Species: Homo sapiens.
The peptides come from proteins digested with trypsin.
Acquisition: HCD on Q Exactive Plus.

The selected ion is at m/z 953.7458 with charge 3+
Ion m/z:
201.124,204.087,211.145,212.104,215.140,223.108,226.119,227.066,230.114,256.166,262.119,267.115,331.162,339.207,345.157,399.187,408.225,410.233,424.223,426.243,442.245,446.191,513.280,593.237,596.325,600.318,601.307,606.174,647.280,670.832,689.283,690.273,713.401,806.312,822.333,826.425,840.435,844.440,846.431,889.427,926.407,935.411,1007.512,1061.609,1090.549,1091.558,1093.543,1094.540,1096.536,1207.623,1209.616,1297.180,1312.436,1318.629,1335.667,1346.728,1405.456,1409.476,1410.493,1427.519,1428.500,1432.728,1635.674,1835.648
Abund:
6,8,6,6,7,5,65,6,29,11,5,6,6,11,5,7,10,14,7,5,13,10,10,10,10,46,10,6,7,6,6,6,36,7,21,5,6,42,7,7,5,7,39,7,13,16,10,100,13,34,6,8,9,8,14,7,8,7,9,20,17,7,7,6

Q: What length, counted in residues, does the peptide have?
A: Number of residues: 24.

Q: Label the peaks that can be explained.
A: y2 +AR[+10.0083] (256.17) | y3 +W (442.25) | y4 +A (513.28) | y5 +S (600.32) | y6 +I (713.40) | y7 +M (844.44) | y8 +Y (1007.51) | y9 +S (1094.54) | y10 +I (1207.62) | y11 +Q (1335.67) | y12 +P (1432.73) | b2 +TQ (230.11) | b3 +T (331.16) | b4 +D (446.19) | b7 +FND (822.33) | y7-H2O (826.43) | b2-H2O (212.10) | b6-H2O (689.28) | b6-NH3 (690.27) | b12-H2O (1409.48) | int IS (201.12) | int PQ (226.12) | int FN (262.12) | int PQI (339.21) | int SAW (345.16)

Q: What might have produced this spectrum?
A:
1) TQTDFNDMEDDDPQISYMISAWAR[+10.0083], probability 0.99